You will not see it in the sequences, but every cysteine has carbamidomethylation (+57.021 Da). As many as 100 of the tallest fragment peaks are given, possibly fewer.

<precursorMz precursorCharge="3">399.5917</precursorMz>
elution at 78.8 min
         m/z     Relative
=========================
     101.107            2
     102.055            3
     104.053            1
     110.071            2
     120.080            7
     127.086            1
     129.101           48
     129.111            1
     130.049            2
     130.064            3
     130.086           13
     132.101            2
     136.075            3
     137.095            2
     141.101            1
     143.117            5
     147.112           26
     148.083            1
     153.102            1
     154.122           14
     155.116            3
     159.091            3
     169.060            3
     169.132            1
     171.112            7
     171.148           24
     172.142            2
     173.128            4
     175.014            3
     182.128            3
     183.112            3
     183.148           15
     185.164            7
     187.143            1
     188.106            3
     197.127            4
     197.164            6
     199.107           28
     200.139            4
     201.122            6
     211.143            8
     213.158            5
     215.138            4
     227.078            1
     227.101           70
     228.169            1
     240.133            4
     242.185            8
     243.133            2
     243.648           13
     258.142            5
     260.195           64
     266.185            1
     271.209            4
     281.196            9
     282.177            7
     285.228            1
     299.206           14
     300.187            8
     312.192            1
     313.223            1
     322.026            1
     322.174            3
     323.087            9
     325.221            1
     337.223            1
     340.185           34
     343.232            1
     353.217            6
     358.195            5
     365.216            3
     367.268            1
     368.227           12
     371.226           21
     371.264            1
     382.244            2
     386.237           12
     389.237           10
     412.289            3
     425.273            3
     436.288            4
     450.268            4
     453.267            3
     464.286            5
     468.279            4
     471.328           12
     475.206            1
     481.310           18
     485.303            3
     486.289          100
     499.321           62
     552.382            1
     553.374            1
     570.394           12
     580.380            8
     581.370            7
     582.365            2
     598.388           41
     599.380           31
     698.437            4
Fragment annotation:
mz,ion
147.112,y1 +K
260.195,y2 +L
389.237,y3 +E
486.289,y4 +P
243.648,y4²⁺
300.187,y5²⁺ +L
698.437,y6 +V
200.139,b2 +KA
299.206,b3 +V
386.237,b4 +S
499.321,b5 +L
598.388,b6 +V
129.101,y1-H2O
130.086,y1-NH3
242.185,y2-H2O
371.226,y3-H2O
468.279,y4-H2O
182.128,b2-H2O
183.112,b2-NH3
281.196,b3-H2O
282.177,b3-NH3
141.101,b3-H2O²⁺
368.227,b4-H2O
481.310,b5-H2O
580.380,b6-H2O
101.107,a1
172.142,a2
271.209,a3
471.328,a5
570.394,a6
143.117,internal AV-CO
171.112,internal AV
173.128,internal SL-CO
183.148,internal LP-CO
185.164,internal LV-CO
199.107,internal PE-CO
201.122,internal SL
211.143,internal LP
213.158,internal LV
215.138,internal EL-CO
227.101,internal PE
240.133,internal AVS-H2O
243.133,internal EL
258.142,internal AVS
322.174,internal LPE-H2O
340.185,internal LPE
453.267,internal LPEL
102.055,imm(E)
Top hit: KAVSLVLPELK (99%)
Mods: none
Calculated mass: 1195.7540 Da
Precursor error: -0.6 ppm
Matched intensity: 79%
Bonds covered: 9 of 10
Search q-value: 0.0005
Order not fixed by the main ion series: K1-A2

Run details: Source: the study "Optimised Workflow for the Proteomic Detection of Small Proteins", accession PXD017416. organism=Bacillus subtilis subsp. subtilis str. 168. Experimental condition: strain: 168 trp+; material: cells (intracellular proteins); extract: Lys-C digest; method: Q Exactive, HCD. Fragmentation mode: HCD.